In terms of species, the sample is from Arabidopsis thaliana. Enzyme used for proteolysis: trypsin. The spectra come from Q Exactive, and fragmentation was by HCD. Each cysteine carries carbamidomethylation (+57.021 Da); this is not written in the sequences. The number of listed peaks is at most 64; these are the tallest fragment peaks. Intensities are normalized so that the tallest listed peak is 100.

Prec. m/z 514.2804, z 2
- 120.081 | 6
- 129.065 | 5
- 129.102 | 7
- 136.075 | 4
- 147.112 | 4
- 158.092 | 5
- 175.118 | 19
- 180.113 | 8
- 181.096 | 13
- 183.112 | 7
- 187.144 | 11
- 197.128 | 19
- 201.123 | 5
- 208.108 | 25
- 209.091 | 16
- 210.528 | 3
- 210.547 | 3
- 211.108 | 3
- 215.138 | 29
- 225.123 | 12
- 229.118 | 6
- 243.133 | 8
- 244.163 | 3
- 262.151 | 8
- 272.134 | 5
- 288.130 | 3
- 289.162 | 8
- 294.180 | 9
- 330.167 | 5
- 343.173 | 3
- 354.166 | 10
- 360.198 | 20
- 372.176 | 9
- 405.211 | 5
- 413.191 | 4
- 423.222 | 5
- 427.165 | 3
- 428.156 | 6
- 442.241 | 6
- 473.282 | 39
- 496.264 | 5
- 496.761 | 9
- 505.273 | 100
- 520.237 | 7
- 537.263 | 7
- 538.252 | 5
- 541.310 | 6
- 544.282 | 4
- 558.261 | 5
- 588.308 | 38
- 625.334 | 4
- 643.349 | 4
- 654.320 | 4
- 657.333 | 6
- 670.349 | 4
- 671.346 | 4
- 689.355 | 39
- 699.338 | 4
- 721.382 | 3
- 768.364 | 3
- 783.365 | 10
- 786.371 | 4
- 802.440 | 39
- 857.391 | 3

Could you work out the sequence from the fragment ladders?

The uncharged mass of the precursor at m/z 514.2804 (2+) is 1026.546 Da.

The y ladder begins at 19.018 (water plus a proton) and is read from the C-terminus:
y1 175.118: +156.100 = R
y2 289.162: +114.044 = N
y3 360.198: +71.036 = A
y4 473.282: +113.084 = L/I
y5 588.308: +115.026 = D
y6 689.355: +101.047 = T
y7 802.440: +113.085 = L/I
From the last y ion up to MH+: 225.11 = a gap that fits P + Q (order open)

Putting the steps together: [225.11 Da]LTDLANR. This is not a full sequence. L stands for leucine or isoleucine, which have the same mass.

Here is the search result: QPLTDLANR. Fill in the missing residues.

QP accounts for the 225.11 gap (calc. 225.111).
The whole peptide comes to 1026.546 Da, against 1026.546 measured.

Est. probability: 0.99
Assigned peaks: 505.27 prec-H2O^2 | 473.28 y4 | 689.36 y6 | 802.44 y7 | 588.31 y5 | 215.14 int. LT | 208.11 b2-H2O | 360.20 y3 | 175.12 y1 | 197.13 int. LT-H2O | 209.09 b2-NH3 | 187.14 int. LT-CO | 289.16 y2 | 537.26 b5-H2O | 229.12 int. DL | 423.22 b4-NH3 | 272.13 y2-NH3 | 158.09 y1-NH3 | 538.25 b5-NH3 | 330.17 int. LTD | 201.12 int. DL-CO | 671.35 y6-H2O | 721.38 b7-H2O | 343.17 y3-NH3